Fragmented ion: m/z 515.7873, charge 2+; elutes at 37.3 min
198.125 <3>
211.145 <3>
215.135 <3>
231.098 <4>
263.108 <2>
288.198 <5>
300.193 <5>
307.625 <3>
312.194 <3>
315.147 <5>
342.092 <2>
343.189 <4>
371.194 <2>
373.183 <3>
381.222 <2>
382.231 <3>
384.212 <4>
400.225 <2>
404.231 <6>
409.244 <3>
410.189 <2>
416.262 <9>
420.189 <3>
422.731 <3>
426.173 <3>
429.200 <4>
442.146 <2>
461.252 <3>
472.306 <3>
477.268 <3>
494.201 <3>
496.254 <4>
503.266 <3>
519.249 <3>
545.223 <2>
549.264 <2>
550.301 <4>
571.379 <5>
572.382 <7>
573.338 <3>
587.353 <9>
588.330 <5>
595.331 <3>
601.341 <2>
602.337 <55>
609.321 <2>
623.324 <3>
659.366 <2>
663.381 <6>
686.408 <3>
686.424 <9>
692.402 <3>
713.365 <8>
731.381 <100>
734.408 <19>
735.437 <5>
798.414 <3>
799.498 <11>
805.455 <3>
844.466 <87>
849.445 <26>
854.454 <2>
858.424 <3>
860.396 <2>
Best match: SVLEWQLR
Certainty: almost certain, 99%
PTMs: none | Theoretical neutral mass: 1029.5607 Da | Explained intensity: 54% | Bond coverage: 5 of 7 | From protein: Nucleotidyltransferase family protein (CCNA_01210, A0A0H3C7D9) | Protein positions: 35-42 | Observed mass: 1029.560 Da | Order taken from the database: S1-V2, L7-R8
Annotated peaks:
| m/z | ion |
|---|---|
| 288.20 | y2 |
| 300.19 | b3 |
| 315.15 | internal WQ |
| 416.26 | y3 |
| 422.73 | y6²⁺ |
| 602.34 | y4 |
| 713.37 | y5-H2O |
| 731.38 | y5 |
| 844.47 | y6 |

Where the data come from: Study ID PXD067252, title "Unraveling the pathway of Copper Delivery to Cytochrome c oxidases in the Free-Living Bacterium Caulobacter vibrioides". This one is from Caulobacter vibrioides NA1000. Proteins were subjected to digestion with trypsin. Instrument: timsTOF Pro.